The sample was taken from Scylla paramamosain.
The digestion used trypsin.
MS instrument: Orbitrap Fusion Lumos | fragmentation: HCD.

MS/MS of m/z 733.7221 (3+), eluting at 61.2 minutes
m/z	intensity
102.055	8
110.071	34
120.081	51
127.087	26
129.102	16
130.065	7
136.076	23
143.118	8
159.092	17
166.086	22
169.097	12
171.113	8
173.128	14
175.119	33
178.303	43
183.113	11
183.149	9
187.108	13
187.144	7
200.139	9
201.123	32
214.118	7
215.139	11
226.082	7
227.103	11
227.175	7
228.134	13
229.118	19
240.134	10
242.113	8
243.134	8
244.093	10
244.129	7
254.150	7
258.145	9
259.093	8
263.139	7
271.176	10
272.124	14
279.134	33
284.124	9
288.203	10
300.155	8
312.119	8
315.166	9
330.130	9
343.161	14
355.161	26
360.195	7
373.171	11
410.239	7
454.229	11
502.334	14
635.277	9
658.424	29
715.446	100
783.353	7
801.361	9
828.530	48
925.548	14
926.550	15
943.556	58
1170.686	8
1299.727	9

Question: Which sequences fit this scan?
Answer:
1. DGVTVEEAVENIDIGGVTLLR (almost certain)

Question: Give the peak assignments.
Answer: 102.055 E immonium, 175.119 y1, 214.118 int. GGV, 228.134 int. IGG, 240.134 int. GVT-H2O, 244.129 a3, 258.145 int. GVT, 271.176 y2-NH3, 272.124 b3, 288.203 y2, 300.155 int. EAV, 312.119 int. EEA-H2O, 315.166 int. GGVT, 330.130 int. EEA, 343.161 int. VEN, 355.161 b4-H2O, 373.171 b4, 454.229 b5-H2O, 502.334 y4, 658.424 y6, 715.446 y7, 783.353 b8-H2O, 801.361 b8, 828.530 y8, 925.548 y9-H2O, 926.550 y9-H2O isotope, 943.556 y9, 1170.686 y11, 1299.727 y12

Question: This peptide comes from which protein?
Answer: Bifunctional purine biosynthesis protein ATIC (O3P69_017433, A0AAW0TWC8), residues 115 to 135.

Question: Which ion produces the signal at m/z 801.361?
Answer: The peak at m/z 801.361 is b8: the first 8 residues (DGVTVEEA), charge 1+.

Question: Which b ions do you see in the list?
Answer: b3, b4 and b8.